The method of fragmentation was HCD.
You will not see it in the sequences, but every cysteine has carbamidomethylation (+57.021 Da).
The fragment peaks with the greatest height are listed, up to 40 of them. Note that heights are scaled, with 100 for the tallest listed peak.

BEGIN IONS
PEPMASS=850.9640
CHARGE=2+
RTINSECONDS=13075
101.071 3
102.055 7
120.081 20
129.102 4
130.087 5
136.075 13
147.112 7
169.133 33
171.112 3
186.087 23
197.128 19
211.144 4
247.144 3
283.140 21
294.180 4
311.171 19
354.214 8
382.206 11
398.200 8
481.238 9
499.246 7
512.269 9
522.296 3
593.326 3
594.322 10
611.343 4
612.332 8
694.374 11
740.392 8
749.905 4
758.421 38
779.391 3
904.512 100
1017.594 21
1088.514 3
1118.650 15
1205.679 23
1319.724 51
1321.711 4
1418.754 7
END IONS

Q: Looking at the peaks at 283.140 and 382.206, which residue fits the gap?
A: Delta = 99.066; match: valine (V) (residue mass 99.068).

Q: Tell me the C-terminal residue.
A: Residue: lysine (K).

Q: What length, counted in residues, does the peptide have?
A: Its length is 16 residues.

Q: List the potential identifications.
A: ANPVNSTIPITAEVFK
Posterior probability: 0.99

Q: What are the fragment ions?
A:
imm. E	102.055
imm. F	120.081
y1-H2O	129.102
y1-NH3	130.087
y1	147.112
PV-CO internal	169.133
b2	186.087
PV internal	197.128
IP internal	211.144
VF internal	247.144
b3	283.140
y2	294.180
NPV internal	311.171
a4	354.214
b4	382.206
PVNS internal	398.200
PVNST internal	499.246
PITAE internal	512.269
y4	522.296
y5	593.326
PVNSTI internal	612.332
y6	694.374
y14-NH3^2+	749.905
y14^2+	758.421
y8	904.512
y9	1017.594
y10	1118.650
y11	1205.679
y12	1319.724

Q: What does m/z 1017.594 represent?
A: For m/z 1017.594, the assignment is y9: the last 9 residues (IPITAEVFK), charge 1+.

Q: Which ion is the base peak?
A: At m/z 904.512: y8, corresponding to the last 8 residues (PITAEVFK), charge 1+.

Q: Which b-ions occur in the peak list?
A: b2, b3 and b4.